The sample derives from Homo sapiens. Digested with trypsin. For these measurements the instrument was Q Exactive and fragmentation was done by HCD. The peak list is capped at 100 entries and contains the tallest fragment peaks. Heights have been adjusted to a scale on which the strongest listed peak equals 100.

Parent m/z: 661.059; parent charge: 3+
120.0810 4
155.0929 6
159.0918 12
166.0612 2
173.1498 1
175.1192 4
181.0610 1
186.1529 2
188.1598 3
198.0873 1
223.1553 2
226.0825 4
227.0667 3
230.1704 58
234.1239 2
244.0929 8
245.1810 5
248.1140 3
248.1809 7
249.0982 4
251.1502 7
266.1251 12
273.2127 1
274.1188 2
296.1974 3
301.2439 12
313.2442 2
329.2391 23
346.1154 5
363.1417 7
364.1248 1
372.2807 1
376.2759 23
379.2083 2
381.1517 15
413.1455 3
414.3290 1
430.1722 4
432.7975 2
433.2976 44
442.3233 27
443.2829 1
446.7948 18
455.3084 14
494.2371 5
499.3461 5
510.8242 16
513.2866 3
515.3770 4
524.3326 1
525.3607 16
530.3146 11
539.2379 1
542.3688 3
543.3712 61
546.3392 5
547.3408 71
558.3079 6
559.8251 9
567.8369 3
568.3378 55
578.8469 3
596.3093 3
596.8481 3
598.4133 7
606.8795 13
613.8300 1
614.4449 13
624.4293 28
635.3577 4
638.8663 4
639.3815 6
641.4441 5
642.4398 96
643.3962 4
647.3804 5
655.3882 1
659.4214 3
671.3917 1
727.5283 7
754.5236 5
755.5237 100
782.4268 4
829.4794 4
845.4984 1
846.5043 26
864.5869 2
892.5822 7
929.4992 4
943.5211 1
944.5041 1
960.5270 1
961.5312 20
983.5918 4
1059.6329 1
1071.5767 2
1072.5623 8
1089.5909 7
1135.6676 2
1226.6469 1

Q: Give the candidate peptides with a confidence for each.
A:
- (tmt)-VLTVLHQDWLNGK(tmt) | very high, 99%

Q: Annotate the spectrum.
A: y(1) at 376.28 | y(2) at 433.30 | y(3) at 547.34 | y(5) at 846.50 | y(6) at 961.53 | y(7) at 1089.59 | y(8) at 1226.65 | y(8)^2 at 613.83 | b(1) at 329.24 | b(2) at 442.32 | b(3) at 543.37 | b(4) at 642.44 | b(5) at 755.52 | b(6) at 892.58 | b(6)^2 at 446.79 | b(7)^2 at 510.82 | b(8) at 1135.67 | b(8)^2 at 568.34 | y(3)-NH3 at 530.31 | y(4)-NH3 at 643.40 | y(5)-NH3 at 829.48 | y(6)-H2O at 943.52 | y(6)-NH3 at 944.50 | y(7)-H2O at 1071.58 | y(7)-NH3 at 1072.56 | b(3)-H2O at 525.36 | b(4)-H2O at 624.43 | b(8)-NH3^2 at 559.83 | a(1) at 301.24 | a(2) at 414.33 | a(3) at 515.38 | a(4) at 614.44 | a(5) at 727.53 | a(6) at 864.59 | p-NH3^3 at 655.39 | internal LH-CO at 223.16 | internal QD at 244.09 | internal LH at 251.15 | internal HQ at 266.13 | internal LHQ at 379.21 | internal HQD at 381.15 | internal QDW at 430.17 | internal LHQD at 494.24 | imm W at 159.09 | whole tag at 230.17

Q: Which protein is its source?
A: Immunoglobulin gamma-1 heavy chain (P0DOX5), residues 307 to 319 (not unique: other genes encoding it, 3).

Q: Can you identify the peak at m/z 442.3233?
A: The peak at m/z 442.3233 belongs to b(2), i.e. the first 2 residues (VL), charge 1+.